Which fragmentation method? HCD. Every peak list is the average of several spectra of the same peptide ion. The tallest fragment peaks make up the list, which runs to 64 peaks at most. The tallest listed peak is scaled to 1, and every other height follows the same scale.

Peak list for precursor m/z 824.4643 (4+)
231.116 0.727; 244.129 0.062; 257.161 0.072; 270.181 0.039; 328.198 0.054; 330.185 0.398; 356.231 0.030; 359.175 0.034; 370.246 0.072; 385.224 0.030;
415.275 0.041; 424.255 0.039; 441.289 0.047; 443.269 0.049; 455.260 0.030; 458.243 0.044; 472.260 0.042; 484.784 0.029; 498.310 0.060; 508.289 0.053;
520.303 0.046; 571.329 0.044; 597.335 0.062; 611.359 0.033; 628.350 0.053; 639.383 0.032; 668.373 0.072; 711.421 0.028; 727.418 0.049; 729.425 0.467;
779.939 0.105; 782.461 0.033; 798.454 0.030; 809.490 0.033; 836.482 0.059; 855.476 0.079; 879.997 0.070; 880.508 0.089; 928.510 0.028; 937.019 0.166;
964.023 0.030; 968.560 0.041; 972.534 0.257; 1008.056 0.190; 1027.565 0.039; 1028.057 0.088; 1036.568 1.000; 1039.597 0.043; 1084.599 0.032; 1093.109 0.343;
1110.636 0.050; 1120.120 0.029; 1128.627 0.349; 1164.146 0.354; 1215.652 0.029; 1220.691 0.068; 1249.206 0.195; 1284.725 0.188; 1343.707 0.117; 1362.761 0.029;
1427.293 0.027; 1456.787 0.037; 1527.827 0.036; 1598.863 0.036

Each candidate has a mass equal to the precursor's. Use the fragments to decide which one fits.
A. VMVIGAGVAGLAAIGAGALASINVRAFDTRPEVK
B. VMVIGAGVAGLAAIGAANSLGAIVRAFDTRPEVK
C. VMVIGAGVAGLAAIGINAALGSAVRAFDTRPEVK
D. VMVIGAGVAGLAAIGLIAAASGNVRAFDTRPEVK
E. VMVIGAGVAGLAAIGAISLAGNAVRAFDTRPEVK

Which one? B, VMVIGAGVAGLAAIGAANSLGAIVRAFDTRPEVK. Counting the matched b and y ions gives 23 for A, 26 for B, 22 for C, 22 for D and 23 for E.

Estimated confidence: 99%
Labelled peaks:
b2: 231.116
internal-VIG: 270.181
b3: 330.185
a4: 415.275
b4: 443.269
b6: 571.329
b7: 628.350
y6-H2O: 711.421
b8: 727.418
y6: 729.425
y14(2+): 779.939
b9: 798.454
y15(2+): 836.482
b10: 855.476
y16(2+): 879.997
y16(2+)+i: 880.508
y17-NH3(2+): 928.510
y17(2+): 937.019
y18-NH3(2+): 964.023
b11: 968.560
y18(2+): 972.534
y19(2+): 1008.056
y20-H2O(2+): 1027.565
y20-NH3(2+): 1028.057
y20(2+): 1036.568
b12: 1039.597
y21-NH3(2+): 1084.599
y21(2+): 1093.109
b13: 1110.636
y22-NH3(2+): 1120.120
y22(2+): 1128.627
y23(2+): 1164.146
y24(2+): 1220.691
y25(2+): 1249.206
y26(2+): 1284.725
y28(2+): 1362.761